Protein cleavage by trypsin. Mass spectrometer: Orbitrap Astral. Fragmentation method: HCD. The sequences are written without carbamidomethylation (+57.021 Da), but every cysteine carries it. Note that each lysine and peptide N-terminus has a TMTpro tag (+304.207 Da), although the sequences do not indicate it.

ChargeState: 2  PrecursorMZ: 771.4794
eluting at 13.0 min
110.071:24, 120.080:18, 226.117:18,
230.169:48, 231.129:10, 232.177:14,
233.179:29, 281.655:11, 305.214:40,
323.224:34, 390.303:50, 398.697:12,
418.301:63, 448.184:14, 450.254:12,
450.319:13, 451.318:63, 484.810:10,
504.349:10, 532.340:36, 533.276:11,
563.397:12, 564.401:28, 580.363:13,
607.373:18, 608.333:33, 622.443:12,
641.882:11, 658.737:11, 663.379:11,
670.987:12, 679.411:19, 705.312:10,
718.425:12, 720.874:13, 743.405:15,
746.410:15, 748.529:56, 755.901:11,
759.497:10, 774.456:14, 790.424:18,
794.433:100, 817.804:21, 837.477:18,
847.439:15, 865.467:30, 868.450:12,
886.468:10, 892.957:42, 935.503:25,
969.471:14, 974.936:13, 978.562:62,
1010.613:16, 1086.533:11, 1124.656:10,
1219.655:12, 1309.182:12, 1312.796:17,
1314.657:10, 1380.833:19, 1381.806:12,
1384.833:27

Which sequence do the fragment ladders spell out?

In neutral form, the 2+ precursor at m/z 771.4794 has a mass of 1540.944 Da.

y fragments, read from the C-terminus, starting with one water and one proton (19.018):
y1 451.318: +432.300 = K(+304.21)
y2 564.401: +113.083 = L/I
y4 748.529: +184.128 = possibly A + L/I (order not shown)
y6 1010.613: +262.084 = possibly D + F, or M + M (order not shown)
y7 1124.656: +114.043 = N
Step from the final y ion to the whole peptide (MH+): 417.30 = L/I with the terminal +304.21

b-ion series, N-terminus onward, starting at 1.007 (a proton):
b1 418.301: +417.294 = L/I with the terminal +304.21
b2 532.340: +114.039 = N
b3 679.411: +147.071 = F
b4 794.433: +115.022 = D
b5 865.467: +71.034 = A
b6 978.562: +113.095 = L/I
Step from the last b ion to MH+ less water: 545.38 = possibly K(+304.21) + L/I (order not shown)

The sequence assigned to this spectrum is INFDALLK, and its computed mass is 1540.947 Da. Telling L from I takes more than these masses.

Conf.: confident
Marked peaks:
  120.080 Imm-F
  305.214 intact tag
  390.303 a1
  418.301 b1
  448.184 NFDA internal
  451.318 y1
  504.349 a2
  532.340 b2
  564.401 y2
  679.411 b3
  748.529 y4
  794.433 b4
  837.477 a5
  865.467 b5
  978.562 b6
  1010.613 y6
  1124.656 y7